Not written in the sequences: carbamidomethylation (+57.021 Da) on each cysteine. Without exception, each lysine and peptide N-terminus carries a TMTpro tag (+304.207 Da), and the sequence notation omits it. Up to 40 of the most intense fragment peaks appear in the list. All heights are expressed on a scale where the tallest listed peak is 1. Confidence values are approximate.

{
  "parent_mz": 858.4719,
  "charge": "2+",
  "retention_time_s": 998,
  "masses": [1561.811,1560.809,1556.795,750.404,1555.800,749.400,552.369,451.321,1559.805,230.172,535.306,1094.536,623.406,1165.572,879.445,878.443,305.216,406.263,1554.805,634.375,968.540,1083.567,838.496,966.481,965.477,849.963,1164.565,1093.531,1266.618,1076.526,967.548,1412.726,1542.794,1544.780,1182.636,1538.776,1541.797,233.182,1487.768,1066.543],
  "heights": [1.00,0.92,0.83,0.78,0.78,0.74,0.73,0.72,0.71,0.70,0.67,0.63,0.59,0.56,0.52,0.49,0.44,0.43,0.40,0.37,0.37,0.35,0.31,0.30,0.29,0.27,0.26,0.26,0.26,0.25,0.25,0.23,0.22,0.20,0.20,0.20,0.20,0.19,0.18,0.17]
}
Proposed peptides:
1. TEVDESQATK (high)
Mods: only the fixed ones
Molecular formula: C60[13C]14H124N14[15N]4O27
Precursor error: +3.4 ppm
Intensity explained: 43%
Protein match: Disks large-associated protein 5 (DLGAP5, Q15398)
Location: 348-357
Taxon: Homo sapiens
Neutral mass: 1714.929 Da
Interpreted peaks: [(451.321, "y1"), (552.369, "y2"), (623.406, "y3"), (838.496, "y5"), (967.548, "y6"), (406.263, "b1"), (535.306, "b2"), (634.375, "b3"), (749.400, "b4"), (878.443, "b5"), (965.477, "b6"), (1093.531, "b7"), (1164.565, "b8"), (849.963, "prec-NH3++"), (305.216, "cleaved tag"), (879.445, "b5 iso1"), (966.481, "b6 iso1")]

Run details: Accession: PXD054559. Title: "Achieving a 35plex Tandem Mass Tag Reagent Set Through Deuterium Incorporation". The sample was obtained from Homo sapiens. Experimental condition: material: cells. Digest: trypsin. How were the ions fragmented? By HCD.